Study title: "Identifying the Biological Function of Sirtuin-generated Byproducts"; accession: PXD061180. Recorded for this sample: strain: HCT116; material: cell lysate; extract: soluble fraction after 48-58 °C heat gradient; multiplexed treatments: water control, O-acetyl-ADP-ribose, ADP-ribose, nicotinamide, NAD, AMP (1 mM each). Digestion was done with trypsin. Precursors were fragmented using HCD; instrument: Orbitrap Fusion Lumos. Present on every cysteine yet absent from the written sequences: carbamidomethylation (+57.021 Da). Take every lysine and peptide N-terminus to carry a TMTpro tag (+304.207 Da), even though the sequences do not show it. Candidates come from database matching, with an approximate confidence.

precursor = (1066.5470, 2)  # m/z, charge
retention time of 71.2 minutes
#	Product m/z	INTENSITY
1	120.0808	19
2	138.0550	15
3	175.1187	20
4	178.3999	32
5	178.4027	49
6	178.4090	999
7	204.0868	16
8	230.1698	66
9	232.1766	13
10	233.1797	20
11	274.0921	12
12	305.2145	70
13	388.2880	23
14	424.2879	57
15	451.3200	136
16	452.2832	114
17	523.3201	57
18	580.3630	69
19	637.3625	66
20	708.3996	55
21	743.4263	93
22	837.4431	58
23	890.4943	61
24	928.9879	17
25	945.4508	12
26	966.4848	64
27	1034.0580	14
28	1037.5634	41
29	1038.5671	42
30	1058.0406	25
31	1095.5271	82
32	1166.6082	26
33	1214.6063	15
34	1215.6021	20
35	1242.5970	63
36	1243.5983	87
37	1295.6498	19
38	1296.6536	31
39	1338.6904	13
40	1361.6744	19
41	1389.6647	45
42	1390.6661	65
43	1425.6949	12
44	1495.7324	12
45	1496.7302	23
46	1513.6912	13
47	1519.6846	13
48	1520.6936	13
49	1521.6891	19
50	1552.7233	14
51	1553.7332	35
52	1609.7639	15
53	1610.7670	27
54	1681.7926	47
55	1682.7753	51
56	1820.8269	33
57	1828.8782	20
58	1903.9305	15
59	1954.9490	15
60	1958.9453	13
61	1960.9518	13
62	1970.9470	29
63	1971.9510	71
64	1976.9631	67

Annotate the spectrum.
  451.3200 y(1) +K
  580.3630 y(2) +E
  743.4263 y(3) +Y
  890.4943 y(4) +F
  1037.5634 y(5) +F
  1166.6082 y(6) +E
  1295.6498 y(7) +E
  1495.7324 y(9) +AE
  1609.7639 y(10) +N
  452.2832 b(1) +F
  523.3201 b(2) +A
  637.3625 b(3) +N
  708.3996 b(4) +A
  837.4431 b(5) +E
  966.4848 b(6) +E
  1095.5271 b(7) +E
  1242.5970 b(8) +F
  1389.6647 b(9) +F
  1552.7233 b(10) +Y
  424.2879 a(1)
  1214.6063 a(8)
  1361.6744 a(9)
  1058.0406 precursor-NH3++
  120.0808 imm(F)
  305.2145 tag ion
  1038.5671 y(5) M+1
  1215.6021 a(8) M+1
  1243.5983 b(8) M+1
  1390.6661 b(9) M+1
  1610.7670 y(10) M+1

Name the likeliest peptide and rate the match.
FANAEEEFFYEK, 99%

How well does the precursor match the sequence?
Referenced to the computed m/z of 1066.5452, the error is +1.7 ppm.

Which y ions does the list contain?
y1, y2, y3, y4, y5, y6, y7, y9 and y10.

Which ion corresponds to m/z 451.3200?
The m/z 451.3200 peak is y(1), meaning the last residue (K), charge 1+.